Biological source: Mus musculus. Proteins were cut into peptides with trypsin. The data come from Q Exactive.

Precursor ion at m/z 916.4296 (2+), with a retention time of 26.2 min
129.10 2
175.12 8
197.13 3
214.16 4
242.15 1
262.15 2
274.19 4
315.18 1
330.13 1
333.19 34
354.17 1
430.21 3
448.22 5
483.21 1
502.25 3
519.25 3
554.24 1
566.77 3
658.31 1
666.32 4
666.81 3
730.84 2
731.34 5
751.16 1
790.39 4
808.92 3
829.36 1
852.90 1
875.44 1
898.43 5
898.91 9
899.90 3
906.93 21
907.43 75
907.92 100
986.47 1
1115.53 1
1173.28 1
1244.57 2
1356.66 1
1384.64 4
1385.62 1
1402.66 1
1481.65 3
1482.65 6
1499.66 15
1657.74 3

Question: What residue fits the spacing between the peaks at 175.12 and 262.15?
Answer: The distance between the peaks is 87.03, which fits the residue mass of serine (S), 87.03.

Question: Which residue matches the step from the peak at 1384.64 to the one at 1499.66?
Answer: The match is asparagine (N) with deamidation: gap 115.02, residue mass 115.03.

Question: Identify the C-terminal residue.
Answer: R, that is, arginine.

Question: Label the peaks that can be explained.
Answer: 175.12: y1 | 214.16: a2 | 242.15: b2 | 262.15: y2 | 315.18: y3-H2O | 330.13: int(EEA) | 333.19: y3 | 354.17: b3-NH3 | 430.21: y4-H2O | 448.22: y4 | 483.21: b4-NH3 | 502.25: y9 2+ | 519.25: y5 | 554.24: b5-NH3 | 566.77: y10 2+ | 666.81: y12 2+ | 731.34: y13 2+ | 829.36: b7 | 907.43: parent-H2O 2+ | 907.92: parent-NH3 2+ | 986.47: y9-NH3 | 1244.57: y11-NH3 | 1384.64: b12 | 1481.65: b13-H2O | 1482.65: b13-NH3 | 1499.66: b13 | 1657.74: b15

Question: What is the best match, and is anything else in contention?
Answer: QLEEAEEEAQRAN[+0.9840]ASR
Confidence: 99%
Close rivals: none

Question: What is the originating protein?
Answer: Myosin-9 (Myh9, Q8VDD5), residues 1878 to 1893.